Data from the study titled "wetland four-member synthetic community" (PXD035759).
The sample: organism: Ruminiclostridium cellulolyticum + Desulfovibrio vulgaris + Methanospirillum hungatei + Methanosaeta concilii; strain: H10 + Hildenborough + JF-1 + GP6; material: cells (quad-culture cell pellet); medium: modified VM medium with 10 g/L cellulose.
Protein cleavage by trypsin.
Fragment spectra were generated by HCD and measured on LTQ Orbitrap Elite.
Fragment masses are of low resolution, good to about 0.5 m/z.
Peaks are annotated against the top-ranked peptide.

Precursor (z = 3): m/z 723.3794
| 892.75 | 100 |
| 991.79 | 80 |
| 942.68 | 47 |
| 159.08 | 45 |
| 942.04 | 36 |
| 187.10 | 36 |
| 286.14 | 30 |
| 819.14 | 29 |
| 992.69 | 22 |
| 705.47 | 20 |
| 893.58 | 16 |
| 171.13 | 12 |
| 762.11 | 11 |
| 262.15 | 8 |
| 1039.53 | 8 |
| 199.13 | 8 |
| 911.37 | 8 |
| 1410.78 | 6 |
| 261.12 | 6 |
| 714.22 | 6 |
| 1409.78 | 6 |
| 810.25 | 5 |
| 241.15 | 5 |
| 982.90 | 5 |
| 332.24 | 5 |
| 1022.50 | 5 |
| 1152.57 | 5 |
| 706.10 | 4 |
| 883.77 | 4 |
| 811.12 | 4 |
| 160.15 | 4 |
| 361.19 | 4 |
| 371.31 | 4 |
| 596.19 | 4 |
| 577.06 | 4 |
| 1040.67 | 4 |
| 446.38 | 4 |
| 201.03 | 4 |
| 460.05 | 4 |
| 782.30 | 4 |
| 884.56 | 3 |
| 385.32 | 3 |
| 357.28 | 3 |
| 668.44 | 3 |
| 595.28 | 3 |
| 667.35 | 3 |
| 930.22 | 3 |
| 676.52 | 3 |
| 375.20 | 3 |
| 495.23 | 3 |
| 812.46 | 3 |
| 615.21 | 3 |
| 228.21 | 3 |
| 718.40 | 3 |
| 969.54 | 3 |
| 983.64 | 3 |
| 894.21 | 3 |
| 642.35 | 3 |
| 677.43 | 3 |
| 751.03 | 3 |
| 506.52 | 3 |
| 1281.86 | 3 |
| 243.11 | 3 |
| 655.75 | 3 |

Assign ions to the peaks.
a2 (159.08), b2 (187.10), y2-H2O (243.11), y2 (261.12), b3 (286.14), y3 (332.24), a4 (357.28), b4 (385.32), y4 (495.23), y6 (667.35), y13++ (705.47), y14++ (762.11), y7 (782.30), y15++ (819.14), y16++ (892.75), y8 (911.37), y17++ (942.04), y18++ (991.79), y9-NH3 (1022.50), y9 (1039.53), y9 M+1 (1040.67), y10 (1152.57), y13 (1409.78), y13 M+1 (1410.78)

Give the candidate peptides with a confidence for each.
* SVVVFNLGAELKEDATYANK: almost certain, 99%

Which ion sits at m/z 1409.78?
mz=1409.78; ion=y13; description=the last 13 residues (GAELKEDATYANK), charge 1+

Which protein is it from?
SLH domain-containing protein (Ccel_3398, B8I1Q1, Ruminiclostridium cellulolyticum), residues 823 to 842.